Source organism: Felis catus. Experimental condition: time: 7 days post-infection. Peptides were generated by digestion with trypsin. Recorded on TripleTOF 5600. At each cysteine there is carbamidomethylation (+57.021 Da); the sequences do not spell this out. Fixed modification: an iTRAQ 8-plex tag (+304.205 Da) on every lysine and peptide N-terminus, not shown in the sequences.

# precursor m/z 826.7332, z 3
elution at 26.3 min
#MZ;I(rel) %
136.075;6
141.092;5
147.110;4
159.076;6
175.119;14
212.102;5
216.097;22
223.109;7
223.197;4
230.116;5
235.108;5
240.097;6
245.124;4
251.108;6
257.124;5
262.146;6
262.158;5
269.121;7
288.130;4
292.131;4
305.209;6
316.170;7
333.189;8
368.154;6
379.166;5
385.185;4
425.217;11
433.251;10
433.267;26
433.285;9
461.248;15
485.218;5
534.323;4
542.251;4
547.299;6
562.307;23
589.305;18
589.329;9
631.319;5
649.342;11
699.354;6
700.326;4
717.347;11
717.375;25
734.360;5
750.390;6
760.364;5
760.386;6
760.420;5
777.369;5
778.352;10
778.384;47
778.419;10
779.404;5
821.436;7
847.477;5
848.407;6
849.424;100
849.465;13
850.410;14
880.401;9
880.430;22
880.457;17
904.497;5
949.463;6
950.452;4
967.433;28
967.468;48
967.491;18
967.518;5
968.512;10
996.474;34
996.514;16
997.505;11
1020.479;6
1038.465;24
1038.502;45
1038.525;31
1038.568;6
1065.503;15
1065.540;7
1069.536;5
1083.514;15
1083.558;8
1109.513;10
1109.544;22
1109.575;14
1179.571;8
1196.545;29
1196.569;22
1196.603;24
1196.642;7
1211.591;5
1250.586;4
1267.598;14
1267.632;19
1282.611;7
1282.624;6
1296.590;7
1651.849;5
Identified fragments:
175.119,y1
333.189,y3
461.248,y4
589.305,y5
717.375,y6
880.430,y7
967.468,y8
1038.502,y9
1109.544,y10
1196.569,y11
1267.598,y12
433.267,b1
562.307,b2
649.342,b3
778.384,b4
849.424,b5
996.474,b6
1083.514,b7
1211.591,b8
1282.624,b9
245.124,y2-NH3
699.354,y6-H2O
700.326,y6-NH3
949.463,y8-H2O
1020.479,y9-H2O
1250.586,y12-NH3
760.386,b4-H2O
1065.503,b7-H2O
534.323,a2
750.390,a4
821.436,a5
159.076,internal AS
212.102,internal ASA-H2O
216.097,internal SQ
230.116,internal ASA
235.108,internal FS
257.124,internal QQ
292.131,internal YQ
385.185,internal QQQ
136.075,Imm-Y
Matches:
1. QESEAFSQASAASYQQQASR: 0.99
PTMs: only the fixed ones
Molecular formula: C96[13C]7H160N31[15N]O39
Intensity explained: 53%
Backbone bonds with an ion: 18 of 19
Protein: Myomesin 1 (MYOM1, A0ABI7WGJ8)
Location: 56-75